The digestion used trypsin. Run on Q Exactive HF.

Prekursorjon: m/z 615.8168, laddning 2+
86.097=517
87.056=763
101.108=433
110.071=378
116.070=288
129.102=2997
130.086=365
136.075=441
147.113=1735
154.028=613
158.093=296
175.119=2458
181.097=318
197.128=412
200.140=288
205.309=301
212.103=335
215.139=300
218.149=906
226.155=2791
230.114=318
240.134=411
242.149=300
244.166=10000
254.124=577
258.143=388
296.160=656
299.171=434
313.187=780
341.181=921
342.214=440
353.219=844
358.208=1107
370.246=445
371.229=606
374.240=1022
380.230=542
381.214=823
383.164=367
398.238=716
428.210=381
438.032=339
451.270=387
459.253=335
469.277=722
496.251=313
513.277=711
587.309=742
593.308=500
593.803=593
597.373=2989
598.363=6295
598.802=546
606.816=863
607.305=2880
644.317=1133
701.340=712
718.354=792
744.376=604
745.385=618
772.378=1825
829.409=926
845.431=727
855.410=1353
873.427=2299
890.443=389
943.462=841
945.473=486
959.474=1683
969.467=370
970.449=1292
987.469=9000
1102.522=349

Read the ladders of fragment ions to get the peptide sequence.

The precursor appears at m/z 615.8168 with charge 2+; its neutral mass is 1229.619 Da.

y series read C-terminus first; origin at water plus a proton (19.018):
y1 147.113: +128.095 = K
y2 244.166: +97.053 = P
y3 358.208: +114.042 = N
y4 459.253: +101.045 = T
y 587.309: +128.056 = a mass that would fit Q, or A + G
y 718.354: +131.045 = M
Intact peptide (MH+) less the final y ion: 512.27 = an unread stretch

b ladder from the N-terminus, baseline proton = 1.007:
b 513.277: +512.270 = an unread stretch
b 644.317: +131.040 = M
b 701.340: +57.023 = G
b 772.378: +71.038 = A
b 873.427: +101.049 = T
b 987.469: +114.042 = N
The gap from the last b ion to the whole peptide (MH+, less water) is 225.15, which corresponds to a mass that would fit K + P

Reading, N- to C-terminus: <512.270>MGATNPK (unresolved stretches are given as masses).

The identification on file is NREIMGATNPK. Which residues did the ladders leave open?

NREI weighs 512.271, for the gap of 512.270.
The peptide's calculated mass is 1229.619 Da.

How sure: 0.99
Fragment assignments: 147.113: y(1) +K; 244.166: y(2) +P; 358.208: y(3) +N; 459.253: y(4) +T; 587.309: y(6) +GA; 718.354: y(7) +M; 513.277: b(4); 644.317: b(5) +M; 701.340: b(6) +G; 772.378: b(7) +A; 873.427: b(8) +T; 987.469: b(9) +N; 129.102: y(1)-H2O; 130.086: y(1)-NH3; 226.155: y(2)-H2O; 341.181: y(3)-NH3; 943.462: y(9)-NH3; 254.124: b(2)-NH3; 383.164: b(3)-NH3; 496.251: b(4)-NH3; 855.410: b(8)-H2O; 428.210: b(8)-H2O++; 969.467: b(9)-H2O; 970.449: b(9)-NH3; 87.056: a(1); 845.431: a(8); 959.474: a(9); 606.816: precursor-H2O++; 607.305: precursor-NH3++; 212.103: internal-NP; 230.114: internal-GAT; 86.097: L/I immonium; 101.108: K immonium